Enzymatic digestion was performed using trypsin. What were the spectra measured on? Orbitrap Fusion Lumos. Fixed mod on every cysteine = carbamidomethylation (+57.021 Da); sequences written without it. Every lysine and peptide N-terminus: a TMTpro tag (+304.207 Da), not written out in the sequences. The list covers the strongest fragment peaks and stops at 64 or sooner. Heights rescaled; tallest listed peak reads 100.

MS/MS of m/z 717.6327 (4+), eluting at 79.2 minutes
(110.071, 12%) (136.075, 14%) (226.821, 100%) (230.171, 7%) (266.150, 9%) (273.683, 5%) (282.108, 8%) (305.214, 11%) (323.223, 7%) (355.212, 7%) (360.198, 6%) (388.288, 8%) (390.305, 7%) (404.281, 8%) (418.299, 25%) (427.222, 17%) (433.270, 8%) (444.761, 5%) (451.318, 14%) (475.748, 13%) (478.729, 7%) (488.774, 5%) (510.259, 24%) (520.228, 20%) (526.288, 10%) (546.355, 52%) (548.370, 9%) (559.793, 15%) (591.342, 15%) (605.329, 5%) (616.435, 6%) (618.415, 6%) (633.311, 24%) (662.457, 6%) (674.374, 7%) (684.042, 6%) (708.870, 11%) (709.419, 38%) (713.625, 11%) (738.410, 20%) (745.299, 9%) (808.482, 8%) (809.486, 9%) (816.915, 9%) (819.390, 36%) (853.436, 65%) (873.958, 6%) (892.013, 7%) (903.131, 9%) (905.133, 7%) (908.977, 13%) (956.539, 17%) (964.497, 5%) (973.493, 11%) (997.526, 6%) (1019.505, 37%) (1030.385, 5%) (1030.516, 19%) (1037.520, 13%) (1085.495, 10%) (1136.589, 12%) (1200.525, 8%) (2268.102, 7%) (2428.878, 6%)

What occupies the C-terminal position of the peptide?
R, that is, arginine.

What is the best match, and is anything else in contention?
LQYVNEALKDEHWICGQR [0.99]

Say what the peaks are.
* 546.355 = b2
* 709.419 = b3
* 819.390 = y6
* 418.299 = b1
* 633.311 = y5
* 520.228 = y4
* 1030.516 = y14(2+)
* 956.539 = b11(2+)
* 136.075 = Imm-Y
* 908.977 = y12(2+)
* 110.071 = Imm-H
* 305.214 = whole tag
* 973.493 = y13(2+)
* 1085.495 = y8
* 816.915 = y10(2+)
* 808.482 = b4
* 1200.525 = y9
* 390.305 = a1
* 892.013 = b10(2+)
* 478.729 = y7(2+)
* 360.198 = y3
* 964.497 = y13-18(2+)

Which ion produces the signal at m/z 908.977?
The annotation at m/z 908.977 is y12(2+), which stands for the last 12 residues (ALKDEHWICGQR), charge 2+.

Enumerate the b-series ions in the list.
b1, b2, b3, b4, b10 and b11.

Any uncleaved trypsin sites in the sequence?
Missed after K9; count 1.

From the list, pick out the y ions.
y3, y4, y5, y6, y7, y8, y9, y10, y12, y13 and y14.